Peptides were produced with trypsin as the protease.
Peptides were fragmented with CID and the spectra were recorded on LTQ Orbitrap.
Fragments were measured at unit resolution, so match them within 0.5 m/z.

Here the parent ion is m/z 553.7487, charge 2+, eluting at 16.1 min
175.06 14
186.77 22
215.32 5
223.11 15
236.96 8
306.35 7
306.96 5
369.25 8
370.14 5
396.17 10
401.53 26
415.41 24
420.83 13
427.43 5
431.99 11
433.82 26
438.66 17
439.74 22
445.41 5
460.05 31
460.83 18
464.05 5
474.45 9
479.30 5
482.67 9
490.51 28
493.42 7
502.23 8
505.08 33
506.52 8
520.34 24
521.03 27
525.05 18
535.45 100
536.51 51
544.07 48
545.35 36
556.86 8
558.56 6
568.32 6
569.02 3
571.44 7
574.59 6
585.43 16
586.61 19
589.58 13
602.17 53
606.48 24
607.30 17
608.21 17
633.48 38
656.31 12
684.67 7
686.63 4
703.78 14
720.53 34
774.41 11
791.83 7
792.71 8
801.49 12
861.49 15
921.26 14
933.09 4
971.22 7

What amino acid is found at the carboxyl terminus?
Arginine [R].

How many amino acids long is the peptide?
10 amino acid residues.

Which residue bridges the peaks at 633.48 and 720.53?
Observed 87.05, residue mass 87.03, matched to serine (S).

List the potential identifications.
GEEASQAQMR (secure, 99%)

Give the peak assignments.
y(1) 175.06
b(2) 186.77
y(7)(2+) 396.17
y(4) 505.08
y(9)(2+) 525.05
b(6) 602.17
y(5) 633.48
y(6) 720.53

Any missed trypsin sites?
There are none.